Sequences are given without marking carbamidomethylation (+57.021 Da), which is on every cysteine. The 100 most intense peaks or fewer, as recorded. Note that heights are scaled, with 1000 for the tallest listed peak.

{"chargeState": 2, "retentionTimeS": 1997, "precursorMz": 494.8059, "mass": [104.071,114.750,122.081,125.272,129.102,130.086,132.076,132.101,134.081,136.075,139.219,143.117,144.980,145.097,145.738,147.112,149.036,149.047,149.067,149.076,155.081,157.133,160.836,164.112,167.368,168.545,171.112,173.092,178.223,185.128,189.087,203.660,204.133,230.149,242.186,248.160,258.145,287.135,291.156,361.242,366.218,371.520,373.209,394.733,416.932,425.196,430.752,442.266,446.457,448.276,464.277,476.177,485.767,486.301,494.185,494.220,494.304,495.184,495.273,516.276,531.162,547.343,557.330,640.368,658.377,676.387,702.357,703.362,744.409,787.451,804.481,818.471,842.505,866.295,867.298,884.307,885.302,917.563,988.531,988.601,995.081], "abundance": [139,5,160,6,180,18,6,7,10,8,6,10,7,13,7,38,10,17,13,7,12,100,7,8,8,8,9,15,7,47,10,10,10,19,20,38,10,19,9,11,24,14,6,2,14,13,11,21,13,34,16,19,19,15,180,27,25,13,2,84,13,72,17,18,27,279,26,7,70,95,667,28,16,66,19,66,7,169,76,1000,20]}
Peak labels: 129.102 -> y1-H2O | 130.086 -> y1-NH3 | 147.112 -> y1 | 157.133 -> a2 | 185.128 -> b2 | 230.149 -> y2-H2O | 242.186 -> internal LK | 248.160 -> y2 | 258.145 -> internal KE | 361.242 -> y3 | 442.266 -> b4 | 448.276 -> y4 | 547.343 -> y5 | 658.377 -> y6-H2O | 676.387 -> y6 | 787.451 -> y7-NH3 | 804.481 -> y7 | 917.563 -> y8 | 988.601 -> precursor
Sequences that fit:
1) ALKEVSLTK - confident
PTMs: none; Molecular formula: C44H81N11O14; Cleavages seen: 8 of 8; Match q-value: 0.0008; Source protein: Protein SHQ1 homolog (SHQ1, Q6PI26); Position in protein: 404-412; Species: Homo sapiens; Precursor neutral mass: 987.597 Da

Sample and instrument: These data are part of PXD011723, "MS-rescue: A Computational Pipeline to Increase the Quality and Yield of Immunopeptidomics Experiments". The sample comes from Homo sapiens. Sample conditions: strain: Jurkat; material: cells; health: T-cell acute lymphoblastic leukemia; treatment: lysis with sodium deoxycholate; dose: 0.25% (w/v); extract: HLA class I immunoprecipitation (W6/32); fraction: pooled odd fractions. These are peptides measured without any protease digest. Instrument | Orbitrap Fusion Lumos.